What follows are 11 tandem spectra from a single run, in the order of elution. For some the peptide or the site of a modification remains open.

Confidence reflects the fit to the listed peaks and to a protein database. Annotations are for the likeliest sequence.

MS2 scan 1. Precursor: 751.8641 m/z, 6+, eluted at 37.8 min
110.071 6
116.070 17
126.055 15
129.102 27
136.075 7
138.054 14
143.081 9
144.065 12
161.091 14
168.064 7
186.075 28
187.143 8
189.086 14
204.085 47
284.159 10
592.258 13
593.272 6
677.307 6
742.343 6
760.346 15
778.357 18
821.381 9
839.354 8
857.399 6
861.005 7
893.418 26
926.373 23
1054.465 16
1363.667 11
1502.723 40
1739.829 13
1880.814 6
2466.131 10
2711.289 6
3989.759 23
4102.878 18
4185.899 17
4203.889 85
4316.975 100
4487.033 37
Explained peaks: -
Possible identities: no confident match

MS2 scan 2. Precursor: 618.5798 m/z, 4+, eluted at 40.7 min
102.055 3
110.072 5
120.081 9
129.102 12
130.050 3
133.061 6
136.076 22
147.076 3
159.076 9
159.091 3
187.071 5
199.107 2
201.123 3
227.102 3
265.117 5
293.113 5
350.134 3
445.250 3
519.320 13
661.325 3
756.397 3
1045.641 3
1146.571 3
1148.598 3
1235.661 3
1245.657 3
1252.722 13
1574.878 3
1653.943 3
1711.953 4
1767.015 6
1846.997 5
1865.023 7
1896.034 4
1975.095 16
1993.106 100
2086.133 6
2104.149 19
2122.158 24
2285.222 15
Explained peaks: 1993.11 = y17, 2122.16 = y18, 136.08 = imm Y, 2104.15 = y18-18, 1975.10 = y17-18, 2285.22 = y19, 129.10 = y1-18, 159.08 = a2, 1767.02 = y15, 110.07 = imm H, 187.07 = b2, 293.11 = internal-YE, 265.12 = internal-YE-28, 1896.03 = y16, 1045.64 = y9, 350.13 = b3, 227.10 = internal-EP, 201.12 = internal-IS, 102.06 = imm E, 1653.94 = y14, 199.11 = internal-EP-28
Possible identities:
  DAYEPEISRLHDSLATERKIK, probability 90%
Calculated monoisotopic mass: 2470.2816 Da
Matched intensity: 74%
Backbone bonds with an ion: 7 of 20
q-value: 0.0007

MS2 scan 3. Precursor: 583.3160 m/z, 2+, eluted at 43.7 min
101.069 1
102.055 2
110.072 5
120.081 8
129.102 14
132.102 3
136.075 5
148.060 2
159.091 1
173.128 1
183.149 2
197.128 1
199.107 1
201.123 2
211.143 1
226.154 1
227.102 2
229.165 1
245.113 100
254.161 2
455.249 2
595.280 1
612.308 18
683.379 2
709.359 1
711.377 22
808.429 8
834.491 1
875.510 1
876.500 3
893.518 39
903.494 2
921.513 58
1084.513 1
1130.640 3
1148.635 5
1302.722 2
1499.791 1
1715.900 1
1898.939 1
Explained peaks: 245.11 = y2, 921.51 = b9, 893.52 = a9, 711.38 = b7, 612.31 = b6, 808.43 = b8, 903.49 = b9-18, 102.06 = imm E, 455.25 = y4, 254.16 = b2, 148.06 = y1, 183.15 = internal-PL-28, 227.10 = y2-18, 683.38 = a7, 197.13 = internal-VP, 211.14 = internal-PL, 595.28 = b6-17
Possible identities:
  RPGSVDVPLPE, probability 95%
Calculated monoisotopic mass: 1164.6139 Da
Matched intensity: 80%
Backbone bonds with an ion: 6 of 10
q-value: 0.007

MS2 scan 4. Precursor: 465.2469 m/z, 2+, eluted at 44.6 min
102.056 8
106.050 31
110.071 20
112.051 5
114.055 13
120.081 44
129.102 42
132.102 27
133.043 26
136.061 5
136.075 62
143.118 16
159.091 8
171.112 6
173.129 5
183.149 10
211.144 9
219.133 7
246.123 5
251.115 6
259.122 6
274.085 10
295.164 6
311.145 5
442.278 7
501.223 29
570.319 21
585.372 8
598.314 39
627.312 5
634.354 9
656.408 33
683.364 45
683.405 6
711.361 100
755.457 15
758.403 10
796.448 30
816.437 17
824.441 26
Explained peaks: 711.36 = b6, 683.36 = a6, 656.41 = y6, 106.05 = y1, 796.45 = a7, 501.22 = b4, 133.04 = imm C(cam), 824.44 = b7, 816.44 = y7, 114.06 = b1, 274.09 = b2, 585.37 = y5, 219.13 = y2, 251.12 = b4^2+
Possible identities:
  (ac)-AC(cam)ARPLIS, probability 95%
Calculated monoisotopic mass: 928.4800 Da
Matched intensity: 48%
Backbone bonds with an ion: 6 of 7
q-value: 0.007

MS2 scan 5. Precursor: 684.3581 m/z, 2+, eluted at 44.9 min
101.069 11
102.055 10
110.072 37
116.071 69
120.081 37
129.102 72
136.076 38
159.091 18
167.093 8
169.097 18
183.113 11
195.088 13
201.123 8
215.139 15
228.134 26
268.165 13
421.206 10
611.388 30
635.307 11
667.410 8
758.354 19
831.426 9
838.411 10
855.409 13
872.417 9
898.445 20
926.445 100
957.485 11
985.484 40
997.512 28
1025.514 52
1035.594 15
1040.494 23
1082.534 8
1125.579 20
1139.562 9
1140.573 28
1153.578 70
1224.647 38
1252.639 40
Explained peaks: 1153.58 = b10, 116.07 = y1, 1025.51 = y9-18, 1252.64 = b11, 985.48 = b8, 1224.65 = a11, 120.08 = imm F, 1140.57 = y10, 228.13 = b2, 1125.58 = a10, 758.35 = internal-PNNREF, 215.14 = y2, 268.17 = y3-18, 957.49 = a8, 102.06 = imm E, 838.41 = b7, 1082.53 = b9
Possible identities:
  LNPNNREFPAVP, probability 95%
Calculated monoisotopic mass: 1366.6993 Da
Matched intensity: 49%
Backbone bonds with an ion: 6 of 11
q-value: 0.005

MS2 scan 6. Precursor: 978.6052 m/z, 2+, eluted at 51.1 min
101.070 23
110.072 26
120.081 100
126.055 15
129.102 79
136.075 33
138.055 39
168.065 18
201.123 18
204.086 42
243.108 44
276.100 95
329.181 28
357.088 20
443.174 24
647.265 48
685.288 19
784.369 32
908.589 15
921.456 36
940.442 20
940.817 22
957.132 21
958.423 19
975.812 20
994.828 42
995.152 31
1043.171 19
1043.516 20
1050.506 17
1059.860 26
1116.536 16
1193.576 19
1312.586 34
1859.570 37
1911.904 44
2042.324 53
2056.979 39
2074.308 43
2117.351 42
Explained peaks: -
Possible identities: no reliable match

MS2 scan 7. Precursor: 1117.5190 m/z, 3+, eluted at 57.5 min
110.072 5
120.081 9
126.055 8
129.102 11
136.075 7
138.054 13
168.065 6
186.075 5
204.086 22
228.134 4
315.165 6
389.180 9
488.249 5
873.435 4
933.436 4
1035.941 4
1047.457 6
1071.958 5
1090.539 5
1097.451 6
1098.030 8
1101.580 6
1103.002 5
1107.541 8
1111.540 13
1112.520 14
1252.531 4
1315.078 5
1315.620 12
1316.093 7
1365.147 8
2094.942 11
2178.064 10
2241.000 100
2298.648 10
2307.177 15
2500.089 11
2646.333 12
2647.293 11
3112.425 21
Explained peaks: -
Possible identities: unassigned

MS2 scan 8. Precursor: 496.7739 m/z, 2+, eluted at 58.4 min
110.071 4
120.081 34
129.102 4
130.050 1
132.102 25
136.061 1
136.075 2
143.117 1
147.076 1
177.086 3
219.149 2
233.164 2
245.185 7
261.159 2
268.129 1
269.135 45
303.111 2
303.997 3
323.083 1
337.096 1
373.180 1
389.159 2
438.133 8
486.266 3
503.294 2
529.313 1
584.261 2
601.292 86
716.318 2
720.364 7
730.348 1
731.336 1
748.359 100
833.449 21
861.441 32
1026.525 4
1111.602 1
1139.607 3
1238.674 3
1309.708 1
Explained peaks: 748.36 = b6, 601.29 = b5, 120.08 = imm F, 861.44 = b7, 132.10 = y1, 833.45 = a7, 720.36 = a6, 245.19 = y2, 486.27 = b4, 584.26 = b5-17, 261.16 = internal-FL, 233.16 = internal-FL-28, 731.34 = b6-17, 730.35 = b6-18, 373.18 = b3
Possible identities:
  RESLDFLL, probability 90%
Calculated monoisotopic mass: 991.5338 Da
Matched intensity: 76%
Backbone bonds with an ion: 5 of 7

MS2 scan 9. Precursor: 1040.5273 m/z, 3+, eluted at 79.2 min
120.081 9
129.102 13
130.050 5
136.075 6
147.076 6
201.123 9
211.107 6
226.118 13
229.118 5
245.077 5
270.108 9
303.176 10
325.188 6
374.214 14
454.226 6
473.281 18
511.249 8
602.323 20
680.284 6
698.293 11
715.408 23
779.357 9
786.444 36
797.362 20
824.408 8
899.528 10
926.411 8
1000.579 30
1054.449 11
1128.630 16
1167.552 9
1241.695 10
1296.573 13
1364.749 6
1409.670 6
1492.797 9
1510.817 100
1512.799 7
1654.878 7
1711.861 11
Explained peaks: -
Possible identities: no confident match

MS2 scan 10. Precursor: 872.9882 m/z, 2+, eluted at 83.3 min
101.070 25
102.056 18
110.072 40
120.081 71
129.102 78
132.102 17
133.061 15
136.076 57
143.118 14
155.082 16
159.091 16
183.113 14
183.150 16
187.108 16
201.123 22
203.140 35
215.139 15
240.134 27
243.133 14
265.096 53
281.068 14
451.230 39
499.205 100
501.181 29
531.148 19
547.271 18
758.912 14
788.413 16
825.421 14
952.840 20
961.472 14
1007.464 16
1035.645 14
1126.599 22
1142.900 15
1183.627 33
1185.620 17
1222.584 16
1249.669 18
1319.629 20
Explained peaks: -
Possible identities: none found

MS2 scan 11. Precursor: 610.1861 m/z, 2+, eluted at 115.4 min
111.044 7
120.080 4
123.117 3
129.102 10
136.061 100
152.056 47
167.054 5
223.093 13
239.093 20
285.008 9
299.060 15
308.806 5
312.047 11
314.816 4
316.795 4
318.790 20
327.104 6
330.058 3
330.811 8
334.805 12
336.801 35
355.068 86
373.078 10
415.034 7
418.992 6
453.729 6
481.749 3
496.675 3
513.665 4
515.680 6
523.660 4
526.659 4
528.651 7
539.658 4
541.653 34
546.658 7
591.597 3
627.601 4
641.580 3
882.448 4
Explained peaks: -
Possible identities: no confident match

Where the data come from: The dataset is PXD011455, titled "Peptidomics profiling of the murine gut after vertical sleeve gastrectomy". Derived from Mus musculus. Experimental condition: extract: 80% acetonitrile supernatant, HLB solid phase extraction, reduced and alkylated peptides. The analysis was done without digesting the sample with a protease. The mass spectrometer used for acquisition was Q Exactive.